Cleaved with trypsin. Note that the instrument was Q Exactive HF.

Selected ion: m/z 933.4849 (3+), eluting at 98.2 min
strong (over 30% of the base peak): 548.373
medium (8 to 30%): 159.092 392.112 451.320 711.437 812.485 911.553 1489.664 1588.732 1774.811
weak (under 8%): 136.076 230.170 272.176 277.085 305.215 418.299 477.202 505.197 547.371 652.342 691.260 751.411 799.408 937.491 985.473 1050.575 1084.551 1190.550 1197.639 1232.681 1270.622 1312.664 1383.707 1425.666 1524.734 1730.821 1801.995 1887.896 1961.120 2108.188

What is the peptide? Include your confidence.
M[Oxidation]EDIADFPVRPSDVWIVTYPK[TMTpro] [almost certain]

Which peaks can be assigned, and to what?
{"y1 +K[TMTpro]": 451.320, "y2 +P": 548.373, "y3 +Y": 711.437, "y4 +T": 812.485, "y5 +V": 911.553, "y14": 1961.120, "y15 +F": 2108.188, "b2 +M[Oxidation]E": 277.085, "b3 +D": 392.112, "b4 +I": 505.197, "b6 +AD": 691.260, "b10": 1190.550, "b13 +PSD": 1489.664, "b14 +V": 1588.732, "b15 +W": 1774.811, "b16 +I": 1887.896, "b13-CH4SO": 1425.666, "b14-CH4SO": 1524.734, "b17-NH3²⁺": 985.473, "a4": 477.202, "internal PVRPSD": 652.342, "immonium Y": 136.076, "immonium W": 159.092, "tag ion": 305.215}

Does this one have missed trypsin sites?
Zero missed sites.